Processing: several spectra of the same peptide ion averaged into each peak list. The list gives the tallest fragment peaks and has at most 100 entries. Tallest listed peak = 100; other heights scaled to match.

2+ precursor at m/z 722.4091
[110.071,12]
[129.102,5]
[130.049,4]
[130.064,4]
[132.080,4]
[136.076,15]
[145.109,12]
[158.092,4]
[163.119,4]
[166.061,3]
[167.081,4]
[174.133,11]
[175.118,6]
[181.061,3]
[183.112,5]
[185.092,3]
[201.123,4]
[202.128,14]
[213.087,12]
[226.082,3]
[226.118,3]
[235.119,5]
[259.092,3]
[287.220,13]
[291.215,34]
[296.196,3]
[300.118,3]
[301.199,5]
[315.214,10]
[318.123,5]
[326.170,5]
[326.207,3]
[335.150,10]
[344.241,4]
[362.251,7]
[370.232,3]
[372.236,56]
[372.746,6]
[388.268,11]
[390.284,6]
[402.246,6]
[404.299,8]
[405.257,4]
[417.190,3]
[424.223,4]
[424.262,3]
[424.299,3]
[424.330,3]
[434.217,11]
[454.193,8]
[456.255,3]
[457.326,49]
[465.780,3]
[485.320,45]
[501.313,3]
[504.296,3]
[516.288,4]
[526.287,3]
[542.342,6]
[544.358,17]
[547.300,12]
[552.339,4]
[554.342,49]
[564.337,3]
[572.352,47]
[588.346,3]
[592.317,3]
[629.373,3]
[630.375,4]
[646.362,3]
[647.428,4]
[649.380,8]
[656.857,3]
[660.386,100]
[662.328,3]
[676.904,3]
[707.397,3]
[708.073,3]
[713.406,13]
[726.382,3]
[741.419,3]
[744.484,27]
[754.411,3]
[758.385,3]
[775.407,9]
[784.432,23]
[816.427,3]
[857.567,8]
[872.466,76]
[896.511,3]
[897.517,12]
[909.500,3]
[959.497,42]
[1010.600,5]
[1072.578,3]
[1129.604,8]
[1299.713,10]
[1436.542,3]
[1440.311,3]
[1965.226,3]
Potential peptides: {"(itraq4)-GLGLSPDLIVC(cam)R": "almost certain, 99%"}
Formula: C60[13C]3H110N17[15N]O18S | Cleavages seen: 10 of 11 | Order taken from the database: G1-L2
Fragment annotation: tag ion = 145.109, y1-NH3 = 158.092, int. SP-H2O = 167.081, a1 = 174.133, y1 = 175.118, int. LS-H2O = 183.112, int. SP = 185.092, int. LS = 201.123, int. PD = 213.087, a2 = 287.220, int. SPD = 300.118, b2 = 315.214, y2-NH3 = 318.123, int. PDL = 326.170, y2 = 335.150, a3 = 344.241, b3 = 372.236, y3-NH3 = 417.190, y3 = 434.217, a4 = 457.326, b4 = 485.320, a5 = 544.358, y4 = 547.300, b5-H2O = 554.342, b5 = 572.352, y5 = 660.386, precursor-H2O^2+ = 713.406, y6-NH3 = 758.385, y6 = 775.407, b7 = 784.432, y7 = 872.466, b8 = 897.517, y8 = 959.497, b9 = 1010.600, y9 = 1072.578, y10 = 1129.604

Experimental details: Biological source: Plasmodium falciparum. Precursor fragmentation: HCD.